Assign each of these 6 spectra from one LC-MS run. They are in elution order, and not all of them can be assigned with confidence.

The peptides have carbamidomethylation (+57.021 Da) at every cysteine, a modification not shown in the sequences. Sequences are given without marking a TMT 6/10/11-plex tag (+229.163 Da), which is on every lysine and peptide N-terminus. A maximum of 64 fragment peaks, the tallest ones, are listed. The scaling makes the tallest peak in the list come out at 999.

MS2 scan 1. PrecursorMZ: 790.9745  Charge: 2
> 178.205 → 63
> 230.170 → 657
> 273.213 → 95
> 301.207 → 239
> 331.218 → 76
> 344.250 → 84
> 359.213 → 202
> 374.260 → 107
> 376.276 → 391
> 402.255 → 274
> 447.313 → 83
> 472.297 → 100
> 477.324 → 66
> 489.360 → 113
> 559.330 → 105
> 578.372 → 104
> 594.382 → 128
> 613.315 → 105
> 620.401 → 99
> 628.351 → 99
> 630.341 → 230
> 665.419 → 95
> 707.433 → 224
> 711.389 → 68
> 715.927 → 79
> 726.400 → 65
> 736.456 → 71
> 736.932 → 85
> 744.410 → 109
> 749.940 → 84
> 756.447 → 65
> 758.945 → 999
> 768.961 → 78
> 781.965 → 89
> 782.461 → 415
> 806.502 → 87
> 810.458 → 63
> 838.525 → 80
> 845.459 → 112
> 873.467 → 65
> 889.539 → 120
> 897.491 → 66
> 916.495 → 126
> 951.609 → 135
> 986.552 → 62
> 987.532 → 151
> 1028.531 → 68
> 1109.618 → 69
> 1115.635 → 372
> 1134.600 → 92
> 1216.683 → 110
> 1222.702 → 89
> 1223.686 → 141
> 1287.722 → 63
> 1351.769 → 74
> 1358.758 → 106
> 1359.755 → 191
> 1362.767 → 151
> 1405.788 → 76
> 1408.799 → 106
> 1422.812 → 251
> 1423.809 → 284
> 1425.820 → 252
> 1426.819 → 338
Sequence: REDLFITTK, 70% / REDIFLTTK, 25%
I/L variants: identical fragment masses.
Marked peaks, taking the likeliest candidate:
> 178.205 → 63 "unknown"
> 230.170 → 657 "intact tag"
> 273.213 → 95 "unknown"
> 301.207 → 239 "unknown"
> 331.218 → 76 "unknown"
> 344.250 → 84 "unknown"
> 359.213 → 202 "unknown"
> 374.260 → 107 "unknown"
> 376.276 → 391 "y1"
> 402.255 → 274 "unknown"
> 447.313 → 83 "unknown"
> 472.297 → 100 "unknown"
> 477.324 → 66 "y2"
> 489.360 → 113 "unknown"
> 559.330 → 105 "unknown"
> 578.372 → 104 "y3"
> 594.382 → 128 "unknown"
> 613.315 → 105 "b3-NH3"
> 620.401 → 99 "unknown"
> 628.351 → 99 "unknown"
> 630.341 → 230 "b3"
> 665.419 → 95 "unknown"
> 707.433 → 224 "unknown"
> 711.389 → 68 "unknown"
> 715.927 → 79 "unknown"
> 726.400 → 65 "b4-NH3"
> 736.456 → 71 "unknown"
> 736.932 → 85 "unknown"
> 744.410 → 109 "unknown"
> 749.940 → 84 "unknown"
> 756.447 → 65 "unknown"
> 758.945 → 999 "unknown"
> 768.961 → 78 "unknown"
> 781.965 → 89 "prec-H2O^2"
> 782.461 → 415 "prec-NH3^2"
> 806.502 → 87 "unknown"
> 810.458 → 63 "unknown"
> 838.525 → 80 "y5"
> 845.459 → 112 "unknown"
> 873.467 → 65 "b5-NH3"
> 889.539 → 120 "unknown"
> 897.491 → 66 "unknown"
> 916.495 → 126 "unknown"
> 951.609 → 135 "y6"
> 986.552 → 62 "b6-NH3"
> 987.532 → 151 "unknown"
> 1028.531 → 68 "unknown"
> 1109.618 → 69 "unknown"
> 1115.635 → 372 "unknown"
> 1134.600 → 92 "unknown"
> 1216.683 → 110 "unknown"
> 1222.702 → 89 "unknown"
> 1223.686 → 141 "unknown"
> 1287.722 → 63 "unknown"
> 1351.769 → 74 "unknown"
> 1358.758 → 106 "unknown"
> 1359.755 → 191 "unknown"
> 1362.767 → 151 "unknown"
> 1405.788 → 76 "unknown"
> 1408.799 → 106 "unknown"
> 1422.812 → 251 "unknown"
> 1423.809 → 284 "unknown"
> 1425.820 → 252 "unknown"
> 1426.819 → 338 "unknown"
Another precursor seems to contribute: ELSANTAAFAK [z=2] - y2 447.313, b2 472.297, b3 559.330, y3 594.382, y4 665.419, y5 736.456, b5 744.410, b6 845.459, b7 916.495, b8 987.532, y9 1109.618, b9 1134.600, y10 1222.702

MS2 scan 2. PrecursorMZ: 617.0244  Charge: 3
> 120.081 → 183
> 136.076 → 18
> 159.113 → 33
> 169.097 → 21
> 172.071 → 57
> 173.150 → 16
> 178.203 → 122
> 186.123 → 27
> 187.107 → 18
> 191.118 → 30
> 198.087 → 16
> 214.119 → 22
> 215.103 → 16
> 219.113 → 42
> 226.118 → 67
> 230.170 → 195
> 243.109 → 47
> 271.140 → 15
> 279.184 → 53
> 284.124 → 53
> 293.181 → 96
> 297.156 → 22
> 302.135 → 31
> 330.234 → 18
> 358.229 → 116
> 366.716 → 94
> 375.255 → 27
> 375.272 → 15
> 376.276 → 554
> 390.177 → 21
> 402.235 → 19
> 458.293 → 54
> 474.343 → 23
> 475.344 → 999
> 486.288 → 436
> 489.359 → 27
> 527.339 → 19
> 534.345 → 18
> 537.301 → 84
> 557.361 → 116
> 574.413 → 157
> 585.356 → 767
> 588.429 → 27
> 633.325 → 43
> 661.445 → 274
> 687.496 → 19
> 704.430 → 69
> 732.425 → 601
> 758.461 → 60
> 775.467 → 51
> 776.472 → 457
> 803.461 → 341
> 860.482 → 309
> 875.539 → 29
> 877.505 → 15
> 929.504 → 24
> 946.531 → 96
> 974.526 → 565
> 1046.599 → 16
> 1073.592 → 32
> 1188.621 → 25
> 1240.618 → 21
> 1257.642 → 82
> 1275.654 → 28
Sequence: QQVFAGNVDSVVK, 99%
Explained intensity: 89% | Backbone bonds with an ion: 12 of 12 | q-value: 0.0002
Marked peaks:
> 120.081 → 183 "Imm-F"
> 136.076 → 18 "unknown"
> 159.113 → 33 "int SV-CO"
> 169.097 → 21 "int SV-H2O"
> 172.071 → 57 "int GN"
> 173.150 → 16 "unknown"
> 178.203 → 122 "unknown"
> 186.123 → 27 "int NV-CO"
> 187.107 → 18 "int SV"
> 191.118 → 30 "int FA-CO"
> 198.087 → 16 "unknown"
> 214.119 → 22 "int NV"
> 215.103 → 16 "int VD"
> 219.113 → 42 "int FA"
> 226.118 → 67 "unknown"
> 230.170 → 195 "intact tag"
> 243.109 → 47 "int AGN"
> 271.140 → 15 "int GNV"
> 279.184 → 53 "unknown"
> 284.124 → 53 "int VDS-H2O"
> 293.181 → 96 "unknown"
> 297.156 → 22 "unknown"
> 302.135 → 31 "int VDS"
> 330.234 → 18 "a1"
> 358.229 → 116 "b1"
> 366.716 → 94 "unknown"
> 375.255 → 27 "unknown"
> 375.272 → 15 "unknown"
> 376.276 → 554 "y1"
> 390.177 → 21 "int FAGN"
> 402.235 → 19 "unknown"
> 458.293 → 54 "a2"
> 474.343 → 23 "unknown"
> 475.344 → 999 "y2"
> 486.288 → 436 "b2"
> 489.359 → 27 "unknown"
> 527.339 → 19 "unknown"
> 534.345 → 18 "unknown"
> 537.301 → 84 "unknown"
> 557.361 → 116 "a3"
> 574.413 → 157 "y3"
> 585.356 → 767 "b3"
> 588.429 → 27 "unknown"
> 633.325 → 43 "unknown"
> 661.445 → 274 "y4"
> 687.496 → 19 "unknown"
> 704.430 → 69 "a4"
> 732.425 → 601 "b4"
> 758.461 → 60 "y5-H2O"
> 775.467 → 51 "a5"
> 776.472 → 457 "y5"
> 803.461 → 341 "b5"
> 860.482 → 309 "b6"
> 875.539 → 29 "y6"
> 877.505 → 15 "unknown"
> 929.504 → 24 "unknown"
> 946.531 → 96 "a7"
> 974.526 → 565 "b7"
> 1046.599 → 16 "y8"
> 1073.592 → 32 "b8"
> 1188.621 → 25 "b9"
> 1240.618 → 21 "unknown"
> 1257.642 → 82 "b10-H2O"
> 1275.654 → 28 "b10"

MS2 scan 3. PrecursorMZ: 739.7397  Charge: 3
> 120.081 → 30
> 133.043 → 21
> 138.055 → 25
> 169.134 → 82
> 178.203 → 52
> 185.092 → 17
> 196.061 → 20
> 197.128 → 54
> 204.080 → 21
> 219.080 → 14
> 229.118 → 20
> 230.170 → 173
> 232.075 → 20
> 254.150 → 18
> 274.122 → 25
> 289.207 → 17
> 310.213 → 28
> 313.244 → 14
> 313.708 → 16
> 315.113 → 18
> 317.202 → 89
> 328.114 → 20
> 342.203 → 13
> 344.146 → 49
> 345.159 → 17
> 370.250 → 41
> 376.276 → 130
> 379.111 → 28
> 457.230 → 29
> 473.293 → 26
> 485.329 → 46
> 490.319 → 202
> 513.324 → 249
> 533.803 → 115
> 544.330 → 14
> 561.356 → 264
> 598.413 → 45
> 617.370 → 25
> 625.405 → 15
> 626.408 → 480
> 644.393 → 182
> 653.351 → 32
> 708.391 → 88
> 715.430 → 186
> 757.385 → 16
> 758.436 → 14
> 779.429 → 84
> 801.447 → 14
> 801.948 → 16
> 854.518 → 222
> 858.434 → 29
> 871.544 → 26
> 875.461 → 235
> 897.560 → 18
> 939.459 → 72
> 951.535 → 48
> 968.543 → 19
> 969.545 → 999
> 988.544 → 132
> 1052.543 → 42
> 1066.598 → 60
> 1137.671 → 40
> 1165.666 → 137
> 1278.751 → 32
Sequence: SPVLLDDPVLCAM[Oxidation]ANK, 99%
Explained intensity: 90% | Backbone bonds with an ion: 13 of 15 | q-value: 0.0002
Marked peaks:
> 120.081 → 30 "unknown"
> 133.043 → 21 "Imm-C(cam)"
> 138.055 → 25 "unknown"
> 169.134 → 82 "int PV-CO"
> 178.203 → 52 "unknown"
> 185.092 → 17 "unknown"
> 196.061 → 20 "unknown"
> 197.128 → 54 "int PV"
> 204.080 → 21 "int CA-CO"
> 219.080 → 14 "int AM[Oxidation]"
> 229.118 → 20 "int LD"
> 230.170 → 173 "intact tag"
> 232.075 → 20 "int CA"
> 254.150 → 18 "unknown"
> 274.122 → 25 "int LC"
> 289.207 → 17 "a1"
> 310.213 → 28 "int PVL"
> 313.244 → 14 "unknown"
> 313.708 → 16 "unknown"
> 315.113 → 18 "unknown"
> 317.202 → 89 "b1"
> 328.114 → 20 "int DDP"
> 342.203 → 13 "int LLD"
> 344.146 → 49 "int LDD"
> 345.159 → 17 "int LCA"
> 370.250 → 41 "unknown"
> 376.276 → 130 "y1"
> 379.111 → 28 "int CAM[Oxidation]"
> 457.230 → 29 "int LLDD"
> 473.293 → 26 "y2-NH3"
> 485.329 → 46 "a3"
> 490.319 → 202 "y2"
> 513.324 → 249 "b3"
> 533.803 → 115 "unknown"
> 544.330 → 14 "y3-NH3"
> 561.356 → 264 "y3"
> 598.413 → 45 "a4"
> 617.370 → 25 "unknown"
> 625.405 → 15 "unknown"
> 626.408 → 480 "b4"
> 644.393 → 182 "y4-CH4SO"
> 653.351 → 32 "int PVLLDD"
> 708.391 → 88 "y4"
> 715.430 → 186 "y5-CH4SO"
> 757.385 → 16 "unknown"
> 758.436 → 14 "unknown"
> 779.429 → 84 "y5"
> 801.447 → 14 "unknown"
> 801.948 → 16 "unknown"
> 854.518 → 222 "b6"
> 858.434 → 29 "unknown"
> 871.544 → 26 "unknown"
> 875.461 → 235 "y6-CH4SO"
> 897.560 → 18 "unknown"
> 939.459 → 72 "y6"
> 951.535 → 48 "b7-H2O"
> 968.543 → 19 "unknown"
> 969.545 → 999 "b7"
> 988.544 → 132 "y7-CH4SO"
> 1052.543 → 42 "y7"
> 1066.598 → 60 "b8"
> 1137.671 → 40 "a9"
> 1165.666 → 137 "b9"
> 1278.751 → 32 "b10"

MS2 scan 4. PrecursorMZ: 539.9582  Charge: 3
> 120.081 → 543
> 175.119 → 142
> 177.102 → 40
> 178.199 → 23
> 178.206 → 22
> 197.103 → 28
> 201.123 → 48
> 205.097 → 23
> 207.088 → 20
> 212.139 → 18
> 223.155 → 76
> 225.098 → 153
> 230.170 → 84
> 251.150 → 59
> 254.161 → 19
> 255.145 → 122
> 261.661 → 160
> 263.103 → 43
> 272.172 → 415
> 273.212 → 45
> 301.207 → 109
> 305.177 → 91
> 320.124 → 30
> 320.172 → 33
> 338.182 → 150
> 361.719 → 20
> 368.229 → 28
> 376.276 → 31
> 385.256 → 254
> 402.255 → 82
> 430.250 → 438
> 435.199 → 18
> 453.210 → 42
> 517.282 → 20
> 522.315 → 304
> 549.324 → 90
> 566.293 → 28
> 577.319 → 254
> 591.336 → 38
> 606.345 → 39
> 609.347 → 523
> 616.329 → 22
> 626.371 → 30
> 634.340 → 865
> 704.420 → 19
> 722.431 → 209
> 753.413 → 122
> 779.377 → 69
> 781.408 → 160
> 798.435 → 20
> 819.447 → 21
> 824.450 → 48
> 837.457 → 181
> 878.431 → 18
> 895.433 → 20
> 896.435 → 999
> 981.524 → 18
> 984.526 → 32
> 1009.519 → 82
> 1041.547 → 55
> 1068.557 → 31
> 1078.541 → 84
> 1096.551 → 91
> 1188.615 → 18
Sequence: AEFGFDLSHIPR, 99%
Explained intensity: 96% | Backbone bonds with an ion: 11 of 11 | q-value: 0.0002
Marked peaks:
> 120.081 → 543 "Imm-F"
> 175.119 → 142 "y1"
> 177.102 → 40 "int FG-CO"
> 178.199 → 23 "unknown"
> 178.206 → 22 "unknown"
> 197.103 → 28 "int SH-CO"
> 201.123 → 48 "int LS"
> 205.097 → 23 "int FG"
> 207.088 → 20 "int SH-H2O"
> 212.139 → 18 "unknown"
> 223.155 → 76 "int HI-CO"
> 225.098 → 153 "int SH"
> 230.170 → 84 "intact tag"
> 251.150 → 59 "int HI"
> 254.161 → 19 "y2-H2O"
> 255.145 → 122 "y2-NH3"
> 261.661 → 160 "y4^2"
> 263.103 → 43 "int FD"
> 272.172 → 415 "y2"
> 273.212 → 45 "a1"
> 301.207 → 109 "b1"
> 305.177 → 91 "y5^2"
> 320.124 → 30 "int GFD"
> 320.172 → 33 "int LSH-H2O"
> 338.182 → 150 "int LSH"
> 361.719 → 20 "y6^2"
> 368.229 → 28 "y3-NH3"
> 376.276 → 31 "unknown"
> 385.256 → 254 "y3"
> 402.255 → 82 "a2"
> 430.250 → 438 "b2"
> 435.199 → 18 "unknown"
> 453.210 → 42 "int DLSH"
> 517.282 → 20 "unknown"
> 522.315 → 304 "y4"
> 549.324 → 90 "a3"
> 566.293 → 28 "unknown"
> 577.319 → 254 "b3"
> 591.336 → 38 "y5-H2O"
> 606.345 → 39 "a4"
> 609.347 → 523 "y5"
> 616.329 → 22 "b4-H2O"
> 626.371 → 30 "unknown"
> 634.340 → 865 "b4"
> 704.420 → 19 "y6-H2O"
> 722.431 → 209 "y6"
> 753.413 → 122 "a5"
> 779.377 → 69 "unknown"
> 781.408 → 160 "b5"
> 798.435 → 20 "unknown"
> 819.447 → 21 "y7-H2O"
> 824.450 → 48 "unknown"
> 837.457 → 181 "y7"
> 878.431 → 18 "b6-H2O"
> 895.433 → 20 "unknown"
> 896.435 → 999 "b6"
> 981.524 → 18 "a7"
> 984.526 → 32 "y8"
> 1009.519 → 82 "b7"
> 1041.547 → 55 "y9"
> 1068.557 → 31 "a8"
> 1078.541 → 84 "b8-H2O"
> 1096.551 → 91 "b8"
> 1188.615 → 18 "y10"

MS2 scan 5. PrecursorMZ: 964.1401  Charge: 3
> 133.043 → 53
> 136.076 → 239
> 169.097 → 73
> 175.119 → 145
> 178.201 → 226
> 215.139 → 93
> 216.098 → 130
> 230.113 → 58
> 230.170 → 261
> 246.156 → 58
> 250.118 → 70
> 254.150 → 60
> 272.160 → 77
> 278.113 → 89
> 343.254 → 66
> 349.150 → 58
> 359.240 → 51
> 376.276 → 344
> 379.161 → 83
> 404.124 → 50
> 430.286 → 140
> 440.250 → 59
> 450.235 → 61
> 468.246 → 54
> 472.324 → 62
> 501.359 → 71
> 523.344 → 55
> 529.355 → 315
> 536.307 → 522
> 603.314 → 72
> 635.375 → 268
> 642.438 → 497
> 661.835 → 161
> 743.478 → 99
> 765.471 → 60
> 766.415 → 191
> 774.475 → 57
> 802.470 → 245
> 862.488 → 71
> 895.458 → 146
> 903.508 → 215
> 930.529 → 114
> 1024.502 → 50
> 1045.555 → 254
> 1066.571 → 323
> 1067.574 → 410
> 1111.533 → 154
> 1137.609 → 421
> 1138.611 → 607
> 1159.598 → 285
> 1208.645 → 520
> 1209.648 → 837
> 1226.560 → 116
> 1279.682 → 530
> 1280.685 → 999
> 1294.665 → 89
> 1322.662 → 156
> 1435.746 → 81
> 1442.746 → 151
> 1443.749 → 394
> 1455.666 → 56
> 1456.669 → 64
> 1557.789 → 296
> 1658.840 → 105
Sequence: LSVLCQDNYLTQDSEEMVCK, 99%
Explained intensity: 38% | Backbone bonds with an ion: 18 of 19 | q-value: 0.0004
Marked peaks:
> 133.043 → 53 "Imm-C(cam)"
> 136.076 → 239 "Imm-Y"
> 169.097 → 73 "unknown"
> 175.119 → 145 "unknown"
> 178.201 → 226 "unknown"
> 215.139 → 93 "unknown"
> 216.098 → 130 "unknown"
> 230.113 → 58 "unknown"
> 230.170 → 261 "intact tag"
> 246.156 → 58 "unknown"
> 250.118 → 70 "unknown"
> 254.150 → 60 "unknown"
> 272.160 → 77 "unknown"
> 278.113 → 89 "unknown"
> 343.254 → 66 "b1"
> 349.150 → 58 "unknown"
> 359.240 → 51 "unknown"
> 376.276 → 344 "y1"
> 379.161 → 83 "unknown"
> 404.124 → 50 "int CQD"
> 430.286 → 140 "b2"
> 440.250 → 59 "unknown"
> 450.235 → 61 "unknown"
> 468.246 → 54 "unknown"
> 472.324 → 62 "unknown"
> 501.359 → 71 "a3"
> 523.344 → 55 "unknown"
> 529.355 → 315 "b3"
> 536.307 → 522 "y2"
> 603.314 → 72 "unknown"
> 635.375 → 268 "y3"
> 642.438 → 497 "b4"
> 661.835 → 161 "unknown"
> 743.478 → 99 "unknown"
> 765.471 → 60 "unknown"
> 766.415 → 191 "y4"
> 774.475 → 57 "a5"
> 802.470 → 245 "b5"
> 862.488 → 71 "unknown"
> 895.458 → 146 "y5"
> 903.508 → 215 "unknown"
> 930.529 → 114 "b6"
> 1024.502 → 50 "y6"
> 1045.555 → 254 "b7"
> 1066.571 → 323 "unknown"
> 1067.574 → 410 "unknown"
> 1111.533 → 154 "y7"
> 1137.609 → 421 "unknown"
> 1138.611 → 607 "unknown"
> 1159.598 → 285 "b8"
> 1208.645 → 520 "unknown"
> 1209.648 → 837 "unknown"
> 1226.560 → 116 "y8"
> 1279.682 → 530 "unknown"
> 1280.685 → 999 "unknown"
> 1294.665 → 89 "a9"
> 1322.662 → 156 "b9"
> 1435.746 → 81 "b10"
> 1442.746 → 151 "unknown"
> 1443.749 → 394 "unknown"
> 1455.666 → 56 "y10"
> 1456.669 → 64 "y10 iso1"
> 1557.789 → 296 "unknown"
> 1658.840 → 105 "unknown"

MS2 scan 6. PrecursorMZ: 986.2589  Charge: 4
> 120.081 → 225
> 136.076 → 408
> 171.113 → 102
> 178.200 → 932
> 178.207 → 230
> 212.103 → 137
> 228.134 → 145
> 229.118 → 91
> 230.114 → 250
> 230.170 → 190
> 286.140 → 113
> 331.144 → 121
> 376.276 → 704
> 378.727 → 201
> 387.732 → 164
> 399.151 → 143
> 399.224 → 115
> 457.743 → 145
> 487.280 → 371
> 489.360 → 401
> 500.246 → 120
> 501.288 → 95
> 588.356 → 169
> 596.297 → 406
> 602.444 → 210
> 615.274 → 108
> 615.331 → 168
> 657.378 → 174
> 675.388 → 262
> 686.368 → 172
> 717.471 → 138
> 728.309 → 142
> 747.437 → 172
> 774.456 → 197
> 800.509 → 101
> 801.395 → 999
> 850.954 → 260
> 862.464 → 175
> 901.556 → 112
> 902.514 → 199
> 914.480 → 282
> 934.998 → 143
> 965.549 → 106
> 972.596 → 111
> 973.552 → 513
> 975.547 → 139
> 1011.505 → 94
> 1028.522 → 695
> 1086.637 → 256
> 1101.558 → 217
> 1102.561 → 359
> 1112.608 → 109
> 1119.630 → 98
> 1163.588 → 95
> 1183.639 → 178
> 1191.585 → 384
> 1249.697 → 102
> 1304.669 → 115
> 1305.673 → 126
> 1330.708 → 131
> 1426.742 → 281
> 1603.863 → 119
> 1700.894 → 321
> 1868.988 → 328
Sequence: EAANADINYIGLDGSIGCLVNGAGLAM[Oxidation]ATM[Oxidation]DIIK, 90%
Explained intensity: 41% | Backbone bonds with an ion: 13 of 33 | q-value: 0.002
Marked peaks:
> 120.081 → 225 "unknown"
> 136.076 → 408 "Imm-Y"
> 171.113 → 102 "unknown"
> 178.200 → 932 "unknown"
> 178.207 → 230 "unknown"
> 212.103 → 137 "unknown"
> 228.134 → 145 "unknown"
> 229.118 → 91 "unknown"
> 230.114 → 250 "unknown"
> 230.170 → 190 "intact tag"
> 286.140 → 113 "int GLD"
> 331.144 → 121 "int IGC"
> 376.276 → 704 "y1"
> 378.727 → 201 "unknown"
> 387.732 → 164 "unknown"
> 399.151 → 143 "unknown"
> 399.224 → 115 "int IGLD"
> 457.743 → 145 "unknown"
> 487.280 → 371 "unknown"
> 489.360 → 401 "y2"
> 500.246 → 120 "unknown"
> 501.288 → 95 "b3"
> 588.356 → 169 "unknown"
> 596.297 → 406 "unknown"
> 602.444 → 210 "y3"
> 615.274 → 108 "unknown"
> 615.331 → 168 "b4"
> 657.378 → 174 "unknown"
> 675.388 → 262 "unknown"
> 686.368 → 172 "b5"
> 717.471 → 138 "y4"
> 728.309 → 142 "unknown"
> 747.437 → 172 "unknown"
> 774.456 → 197 "unknown"
> 800.509 → 101 "y5-CH4SO"
> 801.395 → 999 "b6"
> 850.954 → 260 "unknown"
> 862.464 → 175 "unknown"
> 901.556 → 112 "y6-CH4SO"
> 902.514 → 199 "unknown"
> 914.480 → 282 "b7"
> 934.998 → 143 "unknown"
> 965.549 → 106 "y6"
> 972.596 → 111 "y7-CH4SO"
> 973.552 → 513 "unknown"
> 975.547 → 139 "unknown"
> 1011.505 → 94 "unknown"
> 1028.522 → 695 "b8"
> 1086.637 → 256 "unknown"
> 1101.558 → 217 "unknown"
> 1102.561 → 359 "unknown"
> 1112.608 → 109 "unknown"
> 1119.630 → 98 "y8-CH4SO"
> 1163.588 → 95 "a9"
> 1183.639 → 178 "unknown"
> 1191.585 → 384 "b9"
> 1249.697 → 102 "unknown"
> 1304.669 → 115 "b10"
> 1305.673 → 126 "b10 iso1"
> 1330.708 → 131 "unknown"
> 1426.742 → 281 "unknown"
> 1603.863 → 119 "unknown"
> 1700.894 → 321 "unknown"
> 1868.988 → 328 "unknown"

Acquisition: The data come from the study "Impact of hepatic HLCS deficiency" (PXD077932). The sample comes from Mus musculus. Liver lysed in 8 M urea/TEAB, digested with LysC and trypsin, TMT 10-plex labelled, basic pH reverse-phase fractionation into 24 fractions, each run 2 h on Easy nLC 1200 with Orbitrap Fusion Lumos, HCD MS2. The proteins were cleaved with trypsin. Fragmentation was carried out by HCD, with Orbitrap Fusion Lumos as the instrument.